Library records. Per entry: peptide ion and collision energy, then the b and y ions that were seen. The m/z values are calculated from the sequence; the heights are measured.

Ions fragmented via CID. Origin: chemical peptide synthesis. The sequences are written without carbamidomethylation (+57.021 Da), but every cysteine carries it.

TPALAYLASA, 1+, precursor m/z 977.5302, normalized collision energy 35
383.229 2 b4
454.266 8 b5
524.271 2 y5
595.309 3 y6
617.329 23 b6
708.393 3 y7
730.413 57 b7
779.430 4 y8
801.451 100 b8
876.483 2 y9
888.483 59 b9

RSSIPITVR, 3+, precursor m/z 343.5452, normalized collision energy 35
175.119 1 y1
188.121 1 y3++
271.158 20 b5++
274.187 2 y2
293.190 100 y5++
327.700 8 b6++
331.172 4 b3
375.235 16 y3
378.224 2 b7++
444.257 47 b4
488.319 5 y4
585.372 7 y5

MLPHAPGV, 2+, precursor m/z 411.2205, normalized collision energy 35
245.132 28 b2
272.160 8 y3
289.158 4 y6++
343.198 3 y4
345.700 1 y7++
352.681 3 b7++
479.243 2 b4
550.281 4 b5
577.309 100 y6
690.393 5 y7
704.355 4 b7

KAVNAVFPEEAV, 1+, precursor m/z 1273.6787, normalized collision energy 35
413.251 1 b4
484.288 8 b5
544.261 10 y5
583.356 19 b6
691.330 22 y6
730.425 100 b7
827.477 3 b8
956.520 17 b9
975.478 2 y9
1085.563 42 b10
1145.584 1 y11
1156.600 68 b11

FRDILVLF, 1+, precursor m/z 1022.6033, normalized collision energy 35
304.177 3 b2
419.204 21 b3
532.288 7 b4
645.372 23 b5
719.434 1 y6
744.440 49 b6
857.524 100 b7
875.535 91 y7

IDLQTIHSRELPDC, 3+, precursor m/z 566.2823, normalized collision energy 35
179.048 10 y1
229.118 6 b2
294.075 3 y2
342.202 3 b3
391.128 29 y3
438.698 2 y7++
454.745 3 b8++
470.261 3 b4
504.212 5 y4
507.227 8 y8++
532.796 6 b9++
597.317 8 b10++
614.293 12 y10++
653.859 91 b11++
678.322 8 y11++
684.393 3 b6
702.386 11 b12++
734.864 100 y12++
759.899 82 b13++
792.378 64 y13++
876.388 2 y7

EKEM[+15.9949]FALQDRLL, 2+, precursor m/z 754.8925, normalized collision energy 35
245.186 4 y2
258.145 6 b2
387.187 17 b3
401.287 69 y3
433.210 4 b7++
488.285 6 y8++
497.239 4 b8++
516.314 69 y4
534.223 8 b4
554.753 6 b9++
561.802 4 y9++
626.324 33 y10++
632.803 48 b10++
644.373 100 y5
681.291 96 b5
689.345 96 b11++
690.371 50 y11++
757.457 12 y6
828.494 75 y7
865.412 19 b7
975.562 73 y8
993.471 12 b8
1108.498 29 b9
1122.598 42 y9
1251.640 58 y10
1264.599 8 b10

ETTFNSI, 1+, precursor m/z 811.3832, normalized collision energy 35
332.145 11 b3
333.177 11 y3
479.214 25 b4
480.245 25 y4
581.293 57 y5
593.257 68 b5
680.289 100 b6
682.341 5 y6